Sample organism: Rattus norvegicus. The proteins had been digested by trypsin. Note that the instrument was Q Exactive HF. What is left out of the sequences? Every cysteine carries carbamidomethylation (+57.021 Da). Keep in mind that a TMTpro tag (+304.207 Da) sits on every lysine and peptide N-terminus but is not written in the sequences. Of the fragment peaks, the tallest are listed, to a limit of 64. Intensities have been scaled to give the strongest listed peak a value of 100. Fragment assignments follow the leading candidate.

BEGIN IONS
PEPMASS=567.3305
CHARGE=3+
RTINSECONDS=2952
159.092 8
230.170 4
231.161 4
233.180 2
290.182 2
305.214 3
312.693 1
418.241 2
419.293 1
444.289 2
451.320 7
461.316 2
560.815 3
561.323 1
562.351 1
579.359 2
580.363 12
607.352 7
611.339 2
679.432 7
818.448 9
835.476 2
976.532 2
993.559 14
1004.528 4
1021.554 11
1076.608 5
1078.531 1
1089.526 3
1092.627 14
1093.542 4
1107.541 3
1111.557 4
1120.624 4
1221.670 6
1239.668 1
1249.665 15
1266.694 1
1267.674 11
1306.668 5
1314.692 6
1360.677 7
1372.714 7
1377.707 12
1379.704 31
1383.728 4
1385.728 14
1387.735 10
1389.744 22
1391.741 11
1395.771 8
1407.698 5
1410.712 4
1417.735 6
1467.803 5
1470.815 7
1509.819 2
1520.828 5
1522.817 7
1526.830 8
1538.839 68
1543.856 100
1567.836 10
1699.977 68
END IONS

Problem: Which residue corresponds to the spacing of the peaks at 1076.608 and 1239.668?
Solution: Gap 163.060: tyrosine (Y), residue mass 163.063.

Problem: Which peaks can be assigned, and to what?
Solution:
Imm-W 159.092
b1++ 231.161
cleaved tag 305.214
b2++ 312.693
b5++ 418.241
y1+ 451.320
b1+ 461.316
b7++ 560.815
precursor-H2O+++ 561.323
y2-H2O+ 562.351
y2+ 580.363
b2-NH3+ 607.352
y8-H2O++ 611.339
y3+ 679.432
b5-NH3+ 818.448
b5+ 835.476
a6+ 993.559
b6-NH3+ 1004.528
b6+ 1021.554
y7+ 1076.608
a7+ 1092.627
b7+ 1120.624
y8-H2O+ 1221.670
y8+ 1239.668
b8+ 1249.665
precursor+ 1699.977

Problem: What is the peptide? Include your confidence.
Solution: RYPGGWVEK
Conf.: 0.99

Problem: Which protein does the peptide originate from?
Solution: Sodium/potassium-transporting ATPase subunit alpha-2 (Atp1a2, P06686), residues 1008 to 1016; it is shared, with other genes numbering 1.

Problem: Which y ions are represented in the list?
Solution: y1, y2, y3, y7 and y8.